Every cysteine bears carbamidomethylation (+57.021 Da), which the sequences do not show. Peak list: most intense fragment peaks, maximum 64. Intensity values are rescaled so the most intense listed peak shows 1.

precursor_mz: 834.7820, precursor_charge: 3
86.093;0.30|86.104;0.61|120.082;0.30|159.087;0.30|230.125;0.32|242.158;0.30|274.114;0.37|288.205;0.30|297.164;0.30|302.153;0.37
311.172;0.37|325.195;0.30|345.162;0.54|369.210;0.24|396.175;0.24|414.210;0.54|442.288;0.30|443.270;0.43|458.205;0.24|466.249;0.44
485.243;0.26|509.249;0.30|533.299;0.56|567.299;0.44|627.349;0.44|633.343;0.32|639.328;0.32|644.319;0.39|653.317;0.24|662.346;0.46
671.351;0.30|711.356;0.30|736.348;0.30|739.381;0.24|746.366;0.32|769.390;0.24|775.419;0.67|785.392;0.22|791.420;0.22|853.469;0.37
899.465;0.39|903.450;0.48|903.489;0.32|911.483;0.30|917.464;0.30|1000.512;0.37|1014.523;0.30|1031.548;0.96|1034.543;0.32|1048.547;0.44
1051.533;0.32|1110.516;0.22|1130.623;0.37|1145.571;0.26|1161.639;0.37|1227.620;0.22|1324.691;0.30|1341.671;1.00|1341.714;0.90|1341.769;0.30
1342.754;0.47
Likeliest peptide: AWSSIVYQLIPNVQQLEMNLR
Confidence in the match: 90%
Chemical formula: C113H180N30O32S; Monoisotopic mass: 2501.3101 Da; Mass error: +5.6 ppm; Matched intensity: 37%; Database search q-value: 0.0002
Identified fragments:
230.13: a(2)+
288.21: y(2)+
311.17: internal-PNV
345.16: b(3)+
533.30: y(4)+
644.32: y(5)-H2O+
662.35: y(11)-H2O++
671.35: y(11)++
775.42: y(6)+
903.49: y(7)+
917.46: b(8)-H2O+
1014.52: y(8)-NH3+
1031.55: y(8)+
1048.55: b(9)+
1130.62: y(9)+
1161.64: b(10)+
1227.62: y(10)-NH3+
1324.69: y(11)-NH3+
1341.71: y(11)+

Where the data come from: The sample was taken from Homo sapiens. Protease used: trypsin. The peptides were measured on TripleTOF 5600.